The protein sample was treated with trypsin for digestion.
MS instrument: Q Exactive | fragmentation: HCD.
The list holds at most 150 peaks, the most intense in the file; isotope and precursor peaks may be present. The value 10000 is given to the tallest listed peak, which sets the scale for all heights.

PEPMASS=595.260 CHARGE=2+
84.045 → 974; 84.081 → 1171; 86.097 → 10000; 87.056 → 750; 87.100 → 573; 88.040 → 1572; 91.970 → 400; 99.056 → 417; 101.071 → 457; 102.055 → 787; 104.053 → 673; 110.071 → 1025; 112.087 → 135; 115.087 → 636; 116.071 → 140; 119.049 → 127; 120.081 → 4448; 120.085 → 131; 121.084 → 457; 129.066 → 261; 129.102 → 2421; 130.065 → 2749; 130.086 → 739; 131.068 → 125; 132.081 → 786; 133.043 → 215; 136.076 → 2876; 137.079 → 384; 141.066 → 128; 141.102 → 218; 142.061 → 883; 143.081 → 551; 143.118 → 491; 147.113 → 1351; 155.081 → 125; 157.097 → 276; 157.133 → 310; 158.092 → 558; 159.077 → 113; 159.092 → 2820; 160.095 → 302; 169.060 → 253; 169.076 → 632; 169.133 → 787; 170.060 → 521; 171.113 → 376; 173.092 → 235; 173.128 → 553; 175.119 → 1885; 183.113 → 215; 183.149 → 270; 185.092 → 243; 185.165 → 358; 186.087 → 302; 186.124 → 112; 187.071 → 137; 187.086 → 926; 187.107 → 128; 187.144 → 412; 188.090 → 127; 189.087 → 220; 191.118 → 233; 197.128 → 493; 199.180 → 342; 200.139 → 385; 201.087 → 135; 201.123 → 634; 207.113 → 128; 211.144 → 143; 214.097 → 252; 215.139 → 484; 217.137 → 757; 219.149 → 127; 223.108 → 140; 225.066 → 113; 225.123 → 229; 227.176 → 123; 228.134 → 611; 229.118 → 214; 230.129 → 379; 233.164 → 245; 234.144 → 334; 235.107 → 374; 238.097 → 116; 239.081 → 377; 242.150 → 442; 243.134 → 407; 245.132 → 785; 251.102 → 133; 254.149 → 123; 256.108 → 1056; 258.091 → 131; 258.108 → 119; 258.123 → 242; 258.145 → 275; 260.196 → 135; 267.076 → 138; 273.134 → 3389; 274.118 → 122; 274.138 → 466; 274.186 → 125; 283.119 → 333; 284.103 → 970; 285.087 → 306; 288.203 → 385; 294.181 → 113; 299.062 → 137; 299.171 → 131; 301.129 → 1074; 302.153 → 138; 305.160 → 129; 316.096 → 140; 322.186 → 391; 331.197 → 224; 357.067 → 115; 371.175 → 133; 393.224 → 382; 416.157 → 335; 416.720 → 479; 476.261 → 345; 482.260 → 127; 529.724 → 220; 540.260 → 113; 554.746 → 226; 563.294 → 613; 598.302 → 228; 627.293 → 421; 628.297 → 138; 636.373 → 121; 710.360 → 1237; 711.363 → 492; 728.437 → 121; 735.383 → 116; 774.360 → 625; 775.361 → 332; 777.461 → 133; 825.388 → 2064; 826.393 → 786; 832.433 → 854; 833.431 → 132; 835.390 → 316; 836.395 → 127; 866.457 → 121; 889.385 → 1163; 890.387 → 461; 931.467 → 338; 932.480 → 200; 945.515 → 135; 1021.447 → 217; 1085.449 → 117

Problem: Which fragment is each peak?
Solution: {"175.119": "y1", "322.186": "y2", "393.224": "y3", "540.260": "y4", "627.293": "y5", "774.360": "y6", "889.385": "y7", "301.129": "b2", "416.157": "b3", "158.092": "y1-NH3", "305.160": "y2-NH3", "476.261": "y4-CH4SO", "563.294": "y5-CH4SO", "710.360": "y6-CH4SO", "825.388": "y7-CH4SO", "529.724": "y8-NH3²⁺", "283.119": "b2-H2O", "284.103": "b2-NH3", "87.056": "a1", "273.134": "a2", "88.040": "imm D", "104.053": "imm M", "112.087": "imm R-NH3", "120.081": "imm F", "159.092": "imm W", "121.084": "imm F 13C", "160.095": "imm W 13C", "274.138": "a2 13C", "628.297": "y5 13C", "711.363": "y6-CH4SO 13C", "775.361": "y6 13C", "826.393": "y7-CH4SO 13C", "890.387": "y7 13C"}

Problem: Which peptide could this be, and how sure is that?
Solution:
1) NWDFSM[Oxidation]AFR, 98%

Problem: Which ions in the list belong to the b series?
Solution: b2 and b3.

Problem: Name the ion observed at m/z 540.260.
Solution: Peak at m/z 540.260, assigned y4: the last 4 residues (MAFR), charge 1+.

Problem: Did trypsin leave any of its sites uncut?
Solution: Missed cleavages: none.